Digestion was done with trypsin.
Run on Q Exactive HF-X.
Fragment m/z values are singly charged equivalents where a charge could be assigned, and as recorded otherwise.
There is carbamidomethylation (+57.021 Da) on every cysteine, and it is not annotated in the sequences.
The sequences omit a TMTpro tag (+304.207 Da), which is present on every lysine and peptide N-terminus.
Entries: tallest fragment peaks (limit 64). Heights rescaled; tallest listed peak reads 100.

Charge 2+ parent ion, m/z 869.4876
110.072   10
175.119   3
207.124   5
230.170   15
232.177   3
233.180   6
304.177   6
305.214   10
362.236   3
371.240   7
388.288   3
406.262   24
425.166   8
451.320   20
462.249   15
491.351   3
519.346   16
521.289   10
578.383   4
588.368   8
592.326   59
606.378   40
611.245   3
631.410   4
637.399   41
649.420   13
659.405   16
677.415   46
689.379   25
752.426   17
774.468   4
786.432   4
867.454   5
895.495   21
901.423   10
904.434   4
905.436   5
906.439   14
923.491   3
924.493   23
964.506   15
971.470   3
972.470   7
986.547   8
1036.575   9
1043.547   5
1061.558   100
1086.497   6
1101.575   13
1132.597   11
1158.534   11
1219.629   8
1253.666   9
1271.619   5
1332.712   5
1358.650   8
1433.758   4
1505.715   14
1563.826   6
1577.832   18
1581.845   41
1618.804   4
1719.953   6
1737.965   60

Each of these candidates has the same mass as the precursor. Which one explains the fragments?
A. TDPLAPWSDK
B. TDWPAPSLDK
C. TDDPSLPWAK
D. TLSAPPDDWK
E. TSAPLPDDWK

(D)
Matched b and y ions by option: 4 for A, 4 for B, 4 for C, 16 for D and 10 for E.

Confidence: very strong
Peak annotations:
| m/z | ion |
|---|---|
| 1061.56 | y6 |
| 1737.97 | p |
| 677.42 | b4 |
| 637.40 | y2 |
| 606.38 | b3 |
| 406.26 | b1 |
| 451.32 | y1 |
| 752.43 | y3 |
| 659.41 | b4-H2O |
| 519.35 | b2 |
| 964.51 | y5 |
| 1101.58 | b8 |
| 649.42 | a4 |
| 1132.60 | y7 |
| 305.21 | cleaved tag |
| 588.37 | b3-H2O |
| 1219.63 | y8 |
| 425.17 | int PPDD |
| 986.55 | b7 |
| 1332.71 | y9 |
| 867.45 | y4 |
| 1043.55 | y6-H2O |
| 774.47 | b5 |
| 578.38 | a3 |
| 491.35 | a2 |
| 611.25 | int PPDDW |